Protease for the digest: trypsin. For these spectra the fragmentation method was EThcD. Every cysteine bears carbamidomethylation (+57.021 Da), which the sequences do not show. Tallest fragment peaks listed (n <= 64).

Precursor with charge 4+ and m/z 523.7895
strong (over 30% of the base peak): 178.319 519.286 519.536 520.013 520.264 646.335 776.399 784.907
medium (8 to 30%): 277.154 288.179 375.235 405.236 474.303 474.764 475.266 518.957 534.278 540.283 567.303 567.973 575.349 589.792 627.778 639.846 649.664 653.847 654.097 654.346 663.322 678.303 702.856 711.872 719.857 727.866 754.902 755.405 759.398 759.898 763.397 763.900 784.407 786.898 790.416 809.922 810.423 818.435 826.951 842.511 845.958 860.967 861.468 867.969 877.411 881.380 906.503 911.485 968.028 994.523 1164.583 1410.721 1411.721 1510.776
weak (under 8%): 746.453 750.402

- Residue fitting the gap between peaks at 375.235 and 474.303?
  A gap of 99.068 fits valine (V), residue mass 99.068.

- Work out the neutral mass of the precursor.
  2091.129 Da, calculated as (m/z − 1.00728) × 4.

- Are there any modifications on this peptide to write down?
  No.

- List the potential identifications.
  FYLRPHYQLEGLTVSLR
Chance of being right: 0.99

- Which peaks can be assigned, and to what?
  375.24	y_3
474.30	y_4
575.35	y_5
288.18	y_5^2+
826.95	z_14^2+
702.86	b_11^2+
759.40	b_12^2+
809.92	b_13^2+
540.28	b_13^3+
994.52	c_7
818.44	c_13^2+
867.97	c_14^2+
911.49	c_15^2+
968.03	c_16^2+
519.29	precursor-H2O^4+
519.54	precursor-NH3^4+
759.90	b_12^2+ isotope
810.42	b_13^2+ isotope

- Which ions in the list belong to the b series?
  b11, b12 and b13.

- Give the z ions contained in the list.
  z14.

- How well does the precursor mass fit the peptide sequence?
  The theoretical m/z is 523.7889, which gives an error of +1.1 ppm.